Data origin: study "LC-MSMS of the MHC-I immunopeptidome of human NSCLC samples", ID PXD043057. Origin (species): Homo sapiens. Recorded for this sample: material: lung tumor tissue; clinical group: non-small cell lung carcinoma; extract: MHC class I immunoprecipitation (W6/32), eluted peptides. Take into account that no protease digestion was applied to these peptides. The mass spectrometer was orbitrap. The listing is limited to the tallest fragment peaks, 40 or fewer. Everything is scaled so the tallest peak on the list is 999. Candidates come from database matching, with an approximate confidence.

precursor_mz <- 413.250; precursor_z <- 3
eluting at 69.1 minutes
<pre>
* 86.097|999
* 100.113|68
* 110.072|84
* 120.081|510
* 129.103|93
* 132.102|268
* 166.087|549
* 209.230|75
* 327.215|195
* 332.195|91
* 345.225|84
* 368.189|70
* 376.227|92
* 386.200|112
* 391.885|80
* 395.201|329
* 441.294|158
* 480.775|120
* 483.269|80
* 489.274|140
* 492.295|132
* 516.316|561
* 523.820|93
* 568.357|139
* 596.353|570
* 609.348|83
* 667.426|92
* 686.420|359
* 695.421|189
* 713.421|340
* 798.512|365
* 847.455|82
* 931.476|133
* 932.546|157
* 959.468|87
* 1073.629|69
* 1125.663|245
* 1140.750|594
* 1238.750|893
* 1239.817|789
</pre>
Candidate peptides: {"GRLPQGIVREL": "confident"}
Elemental formula: C54H96N18O15; Calculated mass: 1236.7303 Da; Intensity explained: 24%; Backbone bonds with an ion: 5 of 10; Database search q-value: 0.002; Protein match: Transcription elongation factor SPT4 (SUPT4H1, P63272); Protein's organism: Homo sapiens
Peak assignments:
86.097	immonium L/I
132.102	y1
327.215	b3
516.316	y4
609.348	b6
686.420	y6